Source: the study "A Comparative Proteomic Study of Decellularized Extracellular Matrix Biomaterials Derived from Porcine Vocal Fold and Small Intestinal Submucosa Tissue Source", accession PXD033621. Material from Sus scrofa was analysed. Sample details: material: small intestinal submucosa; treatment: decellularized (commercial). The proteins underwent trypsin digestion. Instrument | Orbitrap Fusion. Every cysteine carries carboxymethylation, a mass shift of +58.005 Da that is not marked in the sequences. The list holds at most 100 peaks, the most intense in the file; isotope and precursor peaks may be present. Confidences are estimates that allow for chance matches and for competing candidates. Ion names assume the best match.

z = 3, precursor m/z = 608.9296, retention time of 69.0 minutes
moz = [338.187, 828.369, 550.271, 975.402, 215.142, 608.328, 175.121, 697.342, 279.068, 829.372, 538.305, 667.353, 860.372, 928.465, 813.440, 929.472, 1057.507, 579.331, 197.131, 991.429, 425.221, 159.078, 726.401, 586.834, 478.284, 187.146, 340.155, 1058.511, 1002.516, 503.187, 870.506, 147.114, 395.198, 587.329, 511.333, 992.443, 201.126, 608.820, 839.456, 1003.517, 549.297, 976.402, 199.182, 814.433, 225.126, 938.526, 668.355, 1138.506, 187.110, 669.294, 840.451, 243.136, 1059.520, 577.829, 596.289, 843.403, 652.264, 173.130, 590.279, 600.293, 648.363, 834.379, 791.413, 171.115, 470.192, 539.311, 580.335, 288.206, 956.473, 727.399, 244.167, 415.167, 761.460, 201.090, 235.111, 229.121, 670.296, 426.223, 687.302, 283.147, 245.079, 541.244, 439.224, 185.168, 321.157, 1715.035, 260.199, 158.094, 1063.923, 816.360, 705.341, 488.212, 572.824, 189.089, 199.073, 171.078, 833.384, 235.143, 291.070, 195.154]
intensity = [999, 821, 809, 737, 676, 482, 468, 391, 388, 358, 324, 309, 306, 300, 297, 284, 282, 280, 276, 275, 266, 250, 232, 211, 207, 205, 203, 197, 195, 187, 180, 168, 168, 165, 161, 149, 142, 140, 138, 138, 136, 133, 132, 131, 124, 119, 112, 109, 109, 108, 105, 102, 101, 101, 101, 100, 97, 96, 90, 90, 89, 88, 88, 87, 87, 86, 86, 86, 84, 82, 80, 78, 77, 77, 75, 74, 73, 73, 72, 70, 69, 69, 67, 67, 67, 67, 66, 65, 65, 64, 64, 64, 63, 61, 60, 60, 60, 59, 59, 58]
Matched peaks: 158.094: y1-NH3 | 175.121: y1 | 245.079: b2 | 321.157: y2-NH3 | 338.187: y2 | 425.221: y3 | 426.223: y3 M+1 | 470.192: b4-H2O | 488.212: b4 | 538.305: y4 | 539.311: y4 M+1 | 667.353: y5 | 668.355: y5 M+1 | 669.294: y10++ | 687.302: b6 | 816.360: b7-H2O | 828.369: y6 | 829.372: y6 M+1 | 834.379: b7 | 991.429: y7 | 1138.506: y8
Rank 1: EDKDAQFYCELSYR [0.99]
Modifications: only the fixed ones
Molecular formula: C79H113N19O29S
Monoisotopic mass: 1823.7672 Da
Error: -0.1 ppm
Explained intensity: 27%
Bonds covered: 10 of 13
Stretches of unproven order: E1-D2, K3-D4, A5-Q6